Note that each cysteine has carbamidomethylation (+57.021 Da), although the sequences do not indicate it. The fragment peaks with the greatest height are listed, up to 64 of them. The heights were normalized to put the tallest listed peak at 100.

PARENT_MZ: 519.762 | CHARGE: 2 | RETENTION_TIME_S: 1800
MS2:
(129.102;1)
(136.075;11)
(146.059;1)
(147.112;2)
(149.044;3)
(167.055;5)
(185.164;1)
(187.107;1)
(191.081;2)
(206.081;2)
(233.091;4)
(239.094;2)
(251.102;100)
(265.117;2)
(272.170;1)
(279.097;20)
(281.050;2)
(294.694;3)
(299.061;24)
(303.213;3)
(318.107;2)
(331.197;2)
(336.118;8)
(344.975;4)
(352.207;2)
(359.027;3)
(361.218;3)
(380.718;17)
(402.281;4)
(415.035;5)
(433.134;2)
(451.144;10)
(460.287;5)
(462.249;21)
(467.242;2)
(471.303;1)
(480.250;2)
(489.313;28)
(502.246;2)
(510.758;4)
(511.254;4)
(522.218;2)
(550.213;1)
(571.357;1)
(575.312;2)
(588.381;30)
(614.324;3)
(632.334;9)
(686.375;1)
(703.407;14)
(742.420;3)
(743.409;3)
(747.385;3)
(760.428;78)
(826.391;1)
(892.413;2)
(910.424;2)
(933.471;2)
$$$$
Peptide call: DYGDVSVRK
Estimated probability: 0.99
Mods: none | Theoretical neutral mass: 1037.5142 Da | Intensity explained: 80% | Bonds covered: 8 of 8 | Protein's organism: Homo sapiens | Observed mass: 1037.509 Da | Residues the ladder does not order: none
Fragment matches: 251.102 [a2] | 760.428 [y7] | 588.381 [y5] | 489.313 [y4] | 462.249 [y8 2+] | 279.097 [b2] | 380.718 [y7 2+] | 703.407 [y6] | 136.075 [imm(Y)] | 451.144 [b4] | 336.118 [b3] | 511.254 [precursor-NH3 2+] | 402.281 [y3] | 510.758 [precursor-H2O 2+] | 743.409 [y7-NH3] | 742.420 [y7-H2O] | 294.694 [y5 2+] | 303.213 [y2] | 352.207 [y6 2+] | 147.112 [y1] | 522.218 [a5] | 892.413 [b8] | 433.134 [b4-H2O] | 318.107 [b3-H2O] | 550.213 [b5] | 187.107 [internal-VS] | 129.102 [y1-H2O] | 571.357 [y5-NH3] | 471.303 [y4-H2O] | 686.375 [y6-NH3]

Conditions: Material from Homo sapiens was analysed. MS/MS fragmentation: HCD.